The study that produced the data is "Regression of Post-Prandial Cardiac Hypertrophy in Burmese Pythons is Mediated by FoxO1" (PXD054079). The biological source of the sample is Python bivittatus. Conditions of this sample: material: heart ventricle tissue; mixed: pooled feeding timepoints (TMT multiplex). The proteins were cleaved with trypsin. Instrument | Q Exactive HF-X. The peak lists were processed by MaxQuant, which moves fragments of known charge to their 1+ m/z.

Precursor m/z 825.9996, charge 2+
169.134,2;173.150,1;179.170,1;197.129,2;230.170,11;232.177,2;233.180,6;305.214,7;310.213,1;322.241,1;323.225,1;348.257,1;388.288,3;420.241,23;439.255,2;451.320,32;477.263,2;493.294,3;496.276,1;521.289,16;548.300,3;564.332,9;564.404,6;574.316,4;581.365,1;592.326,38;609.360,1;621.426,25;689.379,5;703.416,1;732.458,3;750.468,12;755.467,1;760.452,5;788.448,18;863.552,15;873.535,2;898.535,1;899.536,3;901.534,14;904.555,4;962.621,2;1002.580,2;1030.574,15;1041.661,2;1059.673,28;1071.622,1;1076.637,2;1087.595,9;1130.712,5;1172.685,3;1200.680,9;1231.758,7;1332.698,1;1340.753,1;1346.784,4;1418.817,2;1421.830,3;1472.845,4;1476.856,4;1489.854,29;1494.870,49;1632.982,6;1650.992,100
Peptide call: [TMTpro]-DTAPVLEGIK[TMTpro] [confident, 99%]
PTMs: a TMTpro tag on the N-terminus and a TMTpro tag on K10
Elemental formula: C62[13C]14H129N13[15N]4O22
Calculated mass: 1649.9849 Da
Mass error: -0.2 ppm
Bonds covered: 9 of 9
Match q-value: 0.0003
Protein match: Mitochondrial proton/calcium exchanger protein-like (LOC103055850, A0A9F5MYE3)
Location: 527-536
Ion assignments:
169.134,2 (int PV-CO);173.150,1 (unassigned);179.170,1 (unassigned);197.129,2 (int PV);230.170,11 (unassigned);232.177,2 (unassigned);233.180,6 (unassigned);305.214,7 (intact tag);310.213,1 (int PVL);322.241,1 (unassigned);323.225,1 (unassigned);348.257,1 (unassigned);388.288,3 (unassigned);420.241,23 (b1);439.255,2 (int PVLE);451.320,32 (y1);477.263,2 (unassigned);493.294,3 (a2);496.276,1 (int PVLEG);521.289,16 (b2);548.300,3 (unassigned);564.332,9 (a3);564.404,6 (y2);574.316,4 (b3-H2O);581.365,1 (unassigned);592.326,38 (b3);609.360,1 (int PVLEGI);621.426,25 (y3);689.379,5 (b4);703.416,1 (unassigned);732.458,3 (y4-H2O);750.468,12 (y4);755.467,1 (unassigned);760.452,5 (a5);788.448,18 (b5);863.552,15 (y5);873.535,2 (a6);898.535,1 (unassigned);899.536,3 (unassigned);901.534,14 (b6);904.555,4 (unassigned);962.621,2 (y6);1002.580,2 (a7);1030.574,15 (b7);1041.661,2 (y7-H2O);1059.673,28 (y7);1071.622,1 (unassigned);1076.637,2 (unassigned);1087.595,9 (b8);1130.712,5 (y8);1172.685,3 (a9);1200.680,9 (b9);1231.758,7 (y9);1332.698,1 (unassigned);1340.753,1 (unassigned);1346.784,4 (unassigned);1418.817,2 (unassigned);1421.830,3 (unassigned);1472.845,4 (unassigned);1476.856,4 (unassigned);1489.854,29 (unassigned);1494.870,49 (unassigned);1632.982,6 (unassigned);1650.992,100 (parent)